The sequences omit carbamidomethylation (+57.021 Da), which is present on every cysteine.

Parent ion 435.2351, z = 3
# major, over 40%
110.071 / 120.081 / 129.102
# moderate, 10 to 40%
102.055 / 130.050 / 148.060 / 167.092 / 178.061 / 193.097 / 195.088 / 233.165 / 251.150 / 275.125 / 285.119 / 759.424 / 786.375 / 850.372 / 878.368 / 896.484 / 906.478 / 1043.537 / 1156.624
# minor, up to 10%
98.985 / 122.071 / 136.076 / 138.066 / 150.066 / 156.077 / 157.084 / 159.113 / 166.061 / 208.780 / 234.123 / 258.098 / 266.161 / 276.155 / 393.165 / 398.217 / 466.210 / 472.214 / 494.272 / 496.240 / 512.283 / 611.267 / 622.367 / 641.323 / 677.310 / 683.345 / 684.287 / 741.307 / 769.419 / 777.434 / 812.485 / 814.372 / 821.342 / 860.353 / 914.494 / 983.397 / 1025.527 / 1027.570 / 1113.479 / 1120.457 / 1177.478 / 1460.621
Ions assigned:
148.060  y1 +E
285.119  y2 +H
512.283  y4 +KV
641.323  y5 +E
769.419  y6 +K
906.478  y7 +H
1043.537  y8 +H
398.217  b3 +FLH
130.050  y1-H2O
494.272  y4-H2O
1025.527  y8-H2O
233.165  a2
251.150  internal LH
266.161  internal HK
275.125  internal HH
102.055  Imm-E
110.071  Imm-H
120.081  Imm-F
Assignment: FLHHKEKVHE (confidence 99%)
Elemental formula: C60H90N18O15; Error: +0.1 ppm; Cleavages seen: 7 of 9; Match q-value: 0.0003; Protein's organism: Homo sapiens; Measured neutral mass: 1302.683 Da; Order not shown by the fragments: F1-L2, K7-V8

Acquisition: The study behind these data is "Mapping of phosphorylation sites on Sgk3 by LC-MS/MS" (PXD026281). Sample source (organism): Homo sapiens. Experimental condition: strain: HEK 293T cells (expression host); material: purified recombinant Sgk3 protein; extract: GluC digest. Digestion protease: Glu-C. Note that the instrument was Q Exactive. Processing: isotope clusters collapsed and converted to charge 1; other peaks left as measured.